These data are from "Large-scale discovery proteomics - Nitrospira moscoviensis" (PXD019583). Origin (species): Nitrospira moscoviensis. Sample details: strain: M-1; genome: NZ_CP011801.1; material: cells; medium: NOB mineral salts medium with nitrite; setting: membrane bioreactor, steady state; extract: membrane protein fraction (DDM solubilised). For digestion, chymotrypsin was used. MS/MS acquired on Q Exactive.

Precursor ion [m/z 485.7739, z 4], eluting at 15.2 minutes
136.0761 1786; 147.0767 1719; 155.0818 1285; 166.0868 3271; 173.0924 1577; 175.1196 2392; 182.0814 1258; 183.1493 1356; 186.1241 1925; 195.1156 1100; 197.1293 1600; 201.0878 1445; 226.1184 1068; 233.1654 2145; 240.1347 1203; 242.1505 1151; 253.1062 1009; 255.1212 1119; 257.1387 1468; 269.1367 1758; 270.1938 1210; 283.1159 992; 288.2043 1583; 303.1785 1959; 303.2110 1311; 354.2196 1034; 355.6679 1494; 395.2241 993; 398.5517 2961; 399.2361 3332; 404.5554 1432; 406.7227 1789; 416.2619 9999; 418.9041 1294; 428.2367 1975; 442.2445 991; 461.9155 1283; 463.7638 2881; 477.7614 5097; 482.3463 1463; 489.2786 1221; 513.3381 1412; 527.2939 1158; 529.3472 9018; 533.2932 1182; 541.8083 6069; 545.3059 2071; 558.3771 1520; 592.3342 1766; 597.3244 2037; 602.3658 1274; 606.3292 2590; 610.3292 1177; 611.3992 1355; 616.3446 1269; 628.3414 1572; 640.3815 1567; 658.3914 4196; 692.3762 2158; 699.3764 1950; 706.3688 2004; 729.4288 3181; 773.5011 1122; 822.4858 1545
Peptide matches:
1) RLEQERAAKEAEIQRL | 0.99
Modified residues: none
Chemical formula: C81H142N28O27
Calculated mass: 1939.0599 Da
Error: +3.4 ppm
Bond coverage: 12 of 15
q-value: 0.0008
Source protein: OmpA-like domain-containing protein (NITMOv2_2507, A0A0K2GD97)
Protein positions: 338-353
Species: Nitrospira moscoviensis
Neutral mass: 1939.066 Da
Peptide ends: one end was not made by the enzyme
Stretches of unproven order: R1-L2, E5-R6, R15-L16
Marked peaks:
136.0761 1786 unknown; 147.0767 1719 unknown; 155.0818 1285 unknown; 166.0868 3271 unknown; 173.0924 1577 internal EA-CO; 175.1196 2392 unknown; 182.0814 1258 unknown; 183.1493 1356 unknown; 186.1241 1925 unknown; 195.1156 1100 unknown; 197.1293 1600 unknown; 201.0878 1445 internal EA; 226.1184 1068 unknown; 233.1654 2145 unknown; 240.1347 1203 unknown; 242.1505 1151 internal IQ; 253.1062 1009 unknown; 255.1212 1119 unknown; 257.1387 1468 unknown; 269.1367 1758 unknown; 270.1938 1210 b2; 283.1159 992 unknown; 288.2043 1583 y2; 303.1785 1959 unknown; 303.2110 1311 unknown; 354.2196 1034 unknown; 355.6679 1494 unknown; 395.2241 993 unknown; 398.5517 2961 unknown; 399.2361 3332 b3; 404.5554 1432 b10+++; 406.7227 1789 b6++; 416.2619 9999 y3; 418.9041 1294 unknown; 428.2367 1975 b11+++; 442.2445 991 b7++; 461.9155 1283 unknown; 463.7638 2881 unknown; 477.7614 5097 b8++; 482.3463 1463 unknown; 489.2786 1221 unknown; 513.3381 1412 unknown; 527.2939 1158 b4; 529.3472 9018 y4; 533.2932 1182 b9-NH3++; 541.8083 6069 b9++; 545.3059 2071 unknown; 558.3771 1520 unknown; 592.3342 1766 unknown; 597.3244 2037 b10-H2O++; 602.3658 1274 unknown; 606.3292 2590 b10++; 610.3292 1177 unknown; 611.3992 1355 unknown; 616.3446 1269 unknown; 628.3414 1572 unknown; 640.3815 1567 y5-H2O; 658.3914 4196 y5; 692.3762 2158 unknown; 699.3764 1950 unknown; 706.3688 2004 b12++; 729.4288 3181 y6; 773.5011 1122 unknown; 822.4858 1545 unknown